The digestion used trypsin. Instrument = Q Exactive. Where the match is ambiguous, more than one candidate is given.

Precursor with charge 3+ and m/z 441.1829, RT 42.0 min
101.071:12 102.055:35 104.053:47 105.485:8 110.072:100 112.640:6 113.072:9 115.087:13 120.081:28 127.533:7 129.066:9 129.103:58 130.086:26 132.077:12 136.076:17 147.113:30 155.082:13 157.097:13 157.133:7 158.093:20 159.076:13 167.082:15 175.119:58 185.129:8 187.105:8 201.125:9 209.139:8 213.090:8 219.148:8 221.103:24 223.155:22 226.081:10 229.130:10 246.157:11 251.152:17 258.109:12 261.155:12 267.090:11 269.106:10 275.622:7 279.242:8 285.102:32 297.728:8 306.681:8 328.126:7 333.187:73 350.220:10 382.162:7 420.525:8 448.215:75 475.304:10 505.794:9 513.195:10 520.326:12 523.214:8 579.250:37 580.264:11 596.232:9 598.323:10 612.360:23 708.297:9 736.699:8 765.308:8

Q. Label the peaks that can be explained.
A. 102.055 immonium E | 104.053 immonium M | 110.072 immonium H | 158.093 y1-NH3+ | 159.076 int(SA) | 175.119 y1+ | 221.103 b2-CH4SO+ | 229.130 y2-NH3+ | 246.157 y2+ | 267.090 b2-H2O+ | 285.102 b2+ | 333.187 y3+ | 448.215 y4+ | 513.195 b4+ | 579.250 y5+ | 596.232 b5-H2O+ | 708.297 y6+

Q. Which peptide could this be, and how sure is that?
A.
#1 M[+15.9949]HPMTEMDSAR: 90%
#2 MHPM[+15.9949]TEMDSAR: 10%

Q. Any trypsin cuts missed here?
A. There are none.

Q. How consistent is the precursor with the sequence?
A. That is an error of +0.6 ppm, since the calculated m/z is 441.1826.

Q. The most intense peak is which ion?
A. That's immonium H at m/z 110.072, in other words the immonium ion of histidine.

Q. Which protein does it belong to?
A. N-acetyltransferase YedL (L490_0141, A0ABR4RLJ6), residues 257 to 267.